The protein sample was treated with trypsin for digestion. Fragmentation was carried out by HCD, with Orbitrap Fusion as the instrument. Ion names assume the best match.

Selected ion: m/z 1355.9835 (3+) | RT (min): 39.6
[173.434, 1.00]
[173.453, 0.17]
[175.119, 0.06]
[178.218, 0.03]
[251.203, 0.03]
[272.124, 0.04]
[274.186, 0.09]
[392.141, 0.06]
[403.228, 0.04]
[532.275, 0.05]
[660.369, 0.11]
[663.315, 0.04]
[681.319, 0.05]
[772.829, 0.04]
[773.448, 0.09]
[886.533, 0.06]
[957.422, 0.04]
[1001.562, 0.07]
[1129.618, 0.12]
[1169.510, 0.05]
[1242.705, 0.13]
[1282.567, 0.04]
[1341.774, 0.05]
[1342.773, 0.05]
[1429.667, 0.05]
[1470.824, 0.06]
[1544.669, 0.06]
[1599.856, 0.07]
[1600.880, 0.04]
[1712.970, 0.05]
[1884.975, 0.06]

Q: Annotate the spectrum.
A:
175.119 → y1
274.186 → y2
403.228 → y3
532.275 → y4
660.369 → y5
773.448 → y6
886.533 → y7
1001.562 → y8
1129.618 → y9
1242.705 → y10
1341.774 → y11
1470.824 → y12
1599.856 → y13
1884.975 → y16
681.319 → b6
957.422 → b8
1429.667 → b12
1544.669 → b13
772.829 → b13²⁺
663.315 → b6-H2O
1169.510 → b10-H2O
272.124 → int. VGD
392.141 → int. EDF
1342.773 → y11 isotope

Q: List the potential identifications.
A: EETLAHFEETLEDFEDFVGDIEEVLQDIIKEEVR (99%)

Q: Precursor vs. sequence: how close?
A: The deviation from the calculated m/z of 1355.9828 is +0.5 ppm.

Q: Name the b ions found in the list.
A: b6, b8, b12 and b13.

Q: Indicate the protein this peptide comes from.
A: Polyribonucleotide nucleotidyltransferase (pnp, Q18BI4), residues 275 to 308.